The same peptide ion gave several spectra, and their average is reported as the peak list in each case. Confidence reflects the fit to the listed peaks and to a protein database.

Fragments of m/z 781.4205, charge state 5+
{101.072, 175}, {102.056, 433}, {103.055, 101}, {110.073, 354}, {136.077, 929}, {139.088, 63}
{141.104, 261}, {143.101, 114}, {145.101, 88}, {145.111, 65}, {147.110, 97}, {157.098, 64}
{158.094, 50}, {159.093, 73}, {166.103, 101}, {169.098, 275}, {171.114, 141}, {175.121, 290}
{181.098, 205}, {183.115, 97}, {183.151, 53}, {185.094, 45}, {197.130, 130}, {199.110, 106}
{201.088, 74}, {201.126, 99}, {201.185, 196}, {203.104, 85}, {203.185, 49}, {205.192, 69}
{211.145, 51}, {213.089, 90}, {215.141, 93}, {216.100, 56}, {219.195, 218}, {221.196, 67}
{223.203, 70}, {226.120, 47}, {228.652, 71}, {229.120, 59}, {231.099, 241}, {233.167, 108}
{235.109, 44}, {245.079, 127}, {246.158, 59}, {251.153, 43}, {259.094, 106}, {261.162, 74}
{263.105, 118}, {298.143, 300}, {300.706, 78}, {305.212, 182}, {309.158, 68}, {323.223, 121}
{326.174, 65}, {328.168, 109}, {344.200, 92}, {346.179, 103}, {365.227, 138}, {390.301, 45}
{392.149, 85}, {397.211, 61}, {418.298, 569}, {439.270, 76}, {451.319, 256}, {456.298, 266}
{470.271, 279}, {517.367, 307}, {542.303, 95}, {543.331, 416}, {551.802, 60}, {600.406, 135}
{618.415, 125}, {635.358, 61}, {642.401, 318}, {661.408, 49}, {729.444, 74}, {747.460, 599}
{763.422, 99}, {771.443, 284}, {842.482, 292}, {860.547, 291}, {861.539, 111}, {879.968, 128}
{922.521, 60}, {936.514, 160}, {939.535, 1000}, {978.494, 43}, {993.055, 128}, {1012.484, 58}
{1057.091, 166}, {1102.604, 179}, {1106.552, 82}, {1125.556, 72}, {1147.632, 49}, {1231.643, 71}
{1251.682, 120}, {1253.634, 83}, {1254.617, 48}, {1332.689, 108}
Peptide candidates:
- (+304.21)-IVTEIFDEVAEAHLIQPTFITEYPAEVSPLAR (99%)
Formula: C173[13C]7H280N41[15N]O54
Explained intensity: 80%
Cleavages seen: 21 of 31
Protein: Lysine--tRNA ligase, heat inducible (lysU, P0A8N5)
Order not shown by the fragments: F6-E8, V9-H13, P17-I20, P29-L30
Ions assigned: 175.121 = y1; 246.158 = y2; 456.298 = y4; 228.652 = y4^2+; 543.331 = y5; 642.401 = y6; 771.443 = y7; 842.482 = y8; 939.535 = y9; 470.271 = y9^2+; 1102.604 = y10; 551.802 = y10^2+; 1231.643 = y11; 1332.689 = y12; 418.298 = b1; 517.367 = b2; 618.415 = b3; 747.460 = b4; 860.547 = b5; 1251.682 = b8; 879.968 = b13^2+; 936.514 = b14^2+; 993.055 = b15^2+; 1057.091 = b16^2+; 158.094 = y1-NH3; 439.270 = y4-NH3; 922.521 = y9-NH3; 600.406 = b3-H2O; 729.444 = b4-H2O; 1147.632 = b18-NH3^2+; 390.301 = a1; 141.104 = int. PA-CO; 157.098 = int. SP-CO; 169.098 = int. PA; 171.114 = int. VA; 181.098 = int. PT-H2O; 183.115 = int. VT-H2O; 183.151 = int. PL-CO; 185.094 = int. SP; 197.130 = int. IT-H2O; 199.110 = int. PT; 201.088 = int. AE; 201.126 = int. VT; 203.104 = int. TE-CO; 211.145 = int. PL; 213.089 = int. TE-H2O; 215.141 = int. IT; 226.120 = int. QP; 229.120 = int. EV; 231.099 = int. TE; 233.167 = int. IF-CO; 235.109 = int. FD-CO; 245.079 = int. DE; 251.153 = int. HL; 261.162 = int. IF; 263.105 = int. FD; 298.143 = int. PAE; 328.168 = int. PTF-H2O; 346.179 = int. PTF; 392.149 = int. FDE; 397.211 = int. PAEV; 101.072 = Imm-Q; 102.056 = Imm-E; 110.073 = Imm-H; 136.077 = Imm-Y; 305.212 = cleaved tag; 861.539 = b5 M+1

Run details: The sample analysed here came from Escherichia coli. Ions fragmented via HCD.